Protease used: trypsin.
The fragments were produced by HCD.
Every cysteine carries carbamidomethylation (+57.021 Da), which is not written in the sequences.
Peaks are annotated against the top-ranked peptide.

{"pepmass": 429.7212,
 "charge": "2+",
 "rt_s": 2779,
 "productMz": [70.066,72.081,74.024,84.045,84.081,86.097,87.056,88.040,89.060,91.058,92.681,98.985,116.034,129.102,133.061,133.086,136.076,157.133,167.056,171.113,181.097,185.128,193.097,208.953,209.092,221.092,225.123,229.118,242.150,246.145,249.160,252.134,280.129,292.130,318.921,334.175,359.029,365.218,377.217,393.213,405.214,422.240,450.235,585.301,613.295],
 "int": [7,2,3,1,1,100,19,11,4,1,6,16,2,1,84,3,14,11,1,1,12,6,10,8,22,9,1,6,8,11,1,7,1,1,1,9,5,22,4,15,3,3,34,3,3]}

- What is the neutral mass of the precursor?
  857.428 Da, which is the difference m/z − 1.00728 multiplied by 2.

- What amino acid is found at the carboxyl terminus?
  N, asparagine.

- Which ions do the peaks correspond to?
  {"86.10": "imm L/I", "133.06": "y1", "450.24": "b5", "365.22": "a4", "209.09": "b2", "87.06": "imm N", "393.21": "b4", "136.08": "imm Y", "181.10": "a2", "157.13": "internal AL-CO", "246.15": "y2", "193.10": "internal GY-CO", "221.09": "internal GY", "334.18": "internal LGY", "242.15": "internal ALG", "70.07": "imm P", "252.13": "a3", "229.12": "y2-NH3", "185.13": "internal AL", "585.30": "a6", "422.24": "a5", "405.21": "internal ALGY", "613.30": "b6", "116.03": "y1-NH3", "171.11": "internal LG", "280.13": "b3", "84.05": "a1"}

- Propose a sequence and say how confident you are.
  1. (pyro)-QPALGYLN [99%]

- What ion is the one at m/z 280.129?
  m/z 280.129 = b3; the first 3 residues (QPA), charge 1+.